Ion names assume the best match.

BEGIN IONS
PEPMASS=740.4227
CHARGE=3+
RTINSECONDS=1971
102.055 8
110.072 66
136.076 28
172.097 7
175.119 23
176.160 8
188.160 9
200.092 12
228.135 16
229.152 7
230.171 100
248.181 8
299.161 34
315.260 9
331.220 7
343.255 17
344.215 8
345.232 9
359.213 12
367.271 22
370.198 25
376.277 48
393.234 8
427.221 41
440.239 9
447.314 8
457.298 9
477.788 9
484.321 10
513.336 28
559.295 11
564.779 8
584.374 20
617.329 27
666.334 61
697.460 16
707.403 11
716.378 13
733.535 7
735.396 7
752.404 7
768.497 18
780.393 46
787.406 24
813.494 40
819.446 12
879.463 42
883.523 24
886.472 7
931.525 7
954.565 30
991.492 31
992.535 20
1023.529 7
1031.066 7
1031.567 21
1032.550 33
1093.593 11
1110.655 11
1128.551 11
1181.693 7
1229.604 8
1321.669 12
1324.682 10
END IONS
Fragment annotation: 376.28 = y1 +K(tmt); 733.54 = y2 +K(tmt); 367.27 = y2^2+; 359.21 = b1 +(tmt)-E; 559.30 = b3 +AE; 787.41 = b5 +LD; 886.47 = b6 +V; 331.22 = a1; 102.06 = Imm-E; 230.17 = cleaved tag
Possible identities:
#1 (tmt)-EAELDVNEELDK(tmt)K(tmt)	0.90
PTMs: a TMT 6/10/11-plex tag on the N-terminus, a TMT 6/10/11-plex tag on K12 and a TMT 6/10/11-plex tag on K13; Molecular formula: C88[13C]12H166N19[15N]3O33; Calculated monoisotopic mass: 2218.2301 Da; Error: +7.3 ppm; Bonds covered: 6 of 12; Protein match: Platelet-activating factor acetylhydrolase IB subunit beta (PAFAH1B1, P43034); Residues: 34-46; Observed mass: 2218.246 Da; Order not shown by the fragments: A2-E3, L4-D5, N7-D11

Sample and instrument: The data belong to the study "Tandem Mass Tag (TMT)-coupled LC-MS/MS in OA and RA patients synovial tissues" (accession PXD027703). Sample from Homo sapiens. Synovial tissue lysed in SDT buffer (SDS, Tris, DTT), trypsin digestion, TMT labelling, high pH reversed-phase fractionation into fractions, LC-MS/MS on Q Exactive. Recorded for this sample: run type: fraction series; material: synovial tissue; mixed groups: rheumatoid arthritis pools and osteoarthritis pools; extract: high pH reversed-phase peptide fraction. Enzymatic digestion was performed using trypsin. The mass spectrometer used was Q Exactive, with HCD as the fragmentation method.